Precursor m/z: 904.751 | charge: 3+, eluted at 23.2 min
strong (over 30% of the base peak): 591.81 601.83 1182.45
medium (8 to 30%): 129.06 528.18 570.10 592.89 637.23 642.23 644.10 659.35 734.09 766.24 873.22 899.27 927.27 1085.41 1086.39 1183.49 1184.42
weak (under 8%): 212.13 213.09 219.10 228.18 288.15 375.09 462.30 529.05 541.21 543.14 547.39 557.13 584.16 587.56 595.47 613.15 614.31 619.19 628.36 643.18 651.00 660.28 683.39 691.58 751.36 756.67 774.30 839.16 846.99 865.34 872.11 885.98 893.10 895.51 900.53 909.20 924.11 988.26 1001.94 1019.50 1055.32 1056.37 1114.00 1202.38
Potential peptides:
#1 MC[+57.0215]QHSPSVQM[+15.9949]VQTPPDVDLEELR [almost certain]
Modifications: carbamidomethylation on C2 and oxidation on M10
Intensity explained: 56%
Protein's organism: Drosophila melanogaster
Peaks accounted for: y_2 at 288.15, y_4-H2O or b_9^2+ at 528.18, y_9^2+ at 543.14, b_4 at 557.13, y_10^2+ at 591.81, b_10^2+ at 601.83, b_5 at 644.10, y_5 at 659.35, y_5 13C at 660.28, b_13^2+ at 766.24, y_6 at 774.30, y_7 at 873.22, b_8-H2O at 909.20, b_8 at 927.27, b_9 at 1055.32, y_9 at 1085.41, y_9 13C at 1086.39, y_10 at 1182.45, y_10 13C at 1183.49, b_10 at 1202.38

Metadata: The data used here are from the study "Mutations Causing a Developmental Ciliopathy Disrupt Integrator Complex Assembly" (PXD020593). The study's record names Drosophila melanogaster and Homo sapiens. Nuclear extracts, anti-FLAG agarose immunoprecipitation, S-Trap digestion with trypsin; nanoLC-MS/MS on C18 PepMap column, Orbitrap Fusion, positive mode top-speed DDA with ion-trap CID MS/MS, label free. Sample conditions: strain: S2. Proteins were cut into peptides with trypsin. The instrument in this experiment was Orbitrap Fusion. Fragment m/z values are accurate only to about 0.5.